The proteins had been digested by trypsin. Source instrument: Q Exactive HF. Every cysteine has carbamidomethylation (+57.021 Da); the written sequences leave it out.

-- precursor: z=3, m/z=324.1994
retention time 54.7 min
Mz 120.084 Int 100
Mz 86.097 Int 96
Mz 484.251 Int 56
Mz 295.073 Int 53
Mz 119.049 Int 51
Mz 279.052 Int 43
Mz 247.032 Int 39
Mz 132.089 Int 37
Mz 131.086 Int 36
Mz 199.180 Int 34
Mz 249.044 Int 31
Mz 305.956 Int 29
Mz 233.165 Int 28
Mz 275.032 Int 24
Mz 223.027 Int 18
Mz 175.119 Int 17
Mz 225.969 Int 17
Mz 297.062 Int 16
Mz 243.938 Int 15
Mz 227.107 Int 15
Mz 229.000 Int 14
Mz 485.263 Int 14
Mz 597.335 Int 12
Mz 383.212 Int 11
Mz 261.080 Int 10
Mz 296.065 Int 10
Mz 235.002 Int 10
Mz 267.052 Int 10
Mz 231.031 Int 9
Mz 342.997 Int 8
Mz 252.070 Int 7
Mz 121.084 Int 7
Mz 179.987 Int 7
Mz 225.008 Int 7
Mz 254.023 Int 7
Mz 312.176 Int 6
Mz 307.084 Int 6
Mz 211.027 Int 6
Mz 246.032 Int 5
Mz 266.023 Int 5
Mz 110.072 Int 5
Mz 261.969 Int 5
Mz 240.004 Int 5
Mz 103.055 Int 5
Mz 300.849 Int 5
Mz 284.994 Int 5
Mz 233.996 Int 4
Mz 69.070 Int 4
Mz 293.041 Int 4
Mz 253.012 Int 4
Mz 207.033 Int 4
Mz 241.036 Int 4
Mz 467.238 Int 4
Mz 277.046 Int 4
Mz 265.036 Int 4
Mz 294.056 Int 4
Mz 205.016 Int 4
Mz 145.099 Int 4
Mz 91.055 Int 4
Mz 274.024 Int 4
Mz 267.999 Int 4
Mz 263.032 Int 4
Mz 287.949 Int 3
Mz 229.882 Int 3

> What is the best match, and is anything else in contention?
FILITAHR (highly likely)

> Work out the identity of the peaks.
120.084,immonium F
86.097,immonium L/I
233.165,a(2)
175.119,y(1)
597.335,y(5)
383.212,y(3)
312.176,y(2)
110.072,immonium H
467.238,y(4)-NH3

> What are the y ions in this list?
y1, y2, y3 and y5.

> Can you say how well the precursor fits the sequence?
Using the theoretical m/z of 324.1993, one obtains an error of +0.4 ppm.

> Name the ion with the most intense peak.
At m/z 120.084: immonium F, corresponding to the immonium ion of phenylalanine.